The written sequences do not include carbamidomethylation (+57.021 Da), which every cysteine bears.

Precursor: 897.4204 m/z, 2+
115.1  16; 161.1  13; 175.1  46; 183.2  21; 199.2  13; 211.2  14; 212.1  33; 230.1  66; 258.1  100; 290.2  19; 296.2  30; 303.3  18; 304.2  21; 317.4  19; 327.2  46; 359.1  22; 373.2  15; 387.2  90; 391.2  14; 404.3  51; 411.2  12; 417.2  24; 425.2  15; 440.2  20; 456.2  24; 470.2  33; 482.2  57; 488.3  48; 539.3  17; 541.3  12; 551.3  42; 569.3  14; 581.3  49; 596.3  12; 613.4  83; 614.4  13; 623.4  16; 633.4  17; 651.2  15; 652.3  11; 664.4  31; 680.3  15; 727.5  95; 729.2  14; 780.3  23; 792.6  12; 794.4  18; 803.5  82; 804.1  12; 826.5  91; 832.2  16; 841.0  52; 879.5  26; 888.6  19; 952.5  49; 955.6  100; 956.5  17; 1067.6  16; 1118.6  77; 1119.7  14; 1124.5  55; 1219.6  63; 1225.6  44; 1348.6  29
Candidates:
  STPCETYEVNPVLER	secure
Molecular formula: C76H120N20O28S | Error: -2.2 ppm | Backbone bonds with an ion: 11 of 14 | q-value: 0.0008 | Order taken from the database: S1-T2, P3-C4, P11-V12
Peak identities:
ion	m/z
a2	161.1
y1	175.1
a3	258.1
y2	304.2
y3	417.2
y5-NH3	596.3
y5	613.4
y5 iso1	614.4
y6	727.5
y13-H2O 2+	794.4
y13 2+	803.5
y7	826.5
precursor-H2O 2+	888.6
y8	955.6
y8 iso1	956.5
b9	1067.6
y9	1118.6
y9 iso1	1119.7
y10	1219.6
y11	1348.6

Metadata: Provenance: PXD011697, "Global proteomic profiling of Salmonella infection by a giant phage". The sample: organism: Salmonella enterica serovar Typhimurium; material: cells; medium: M9CA medium with glucose. Protein cleavage by trypsin. The peptides were measured on Orbitrap Fusion Lumos. Fragment masses are of low resolution, good to about 0.5 m/z.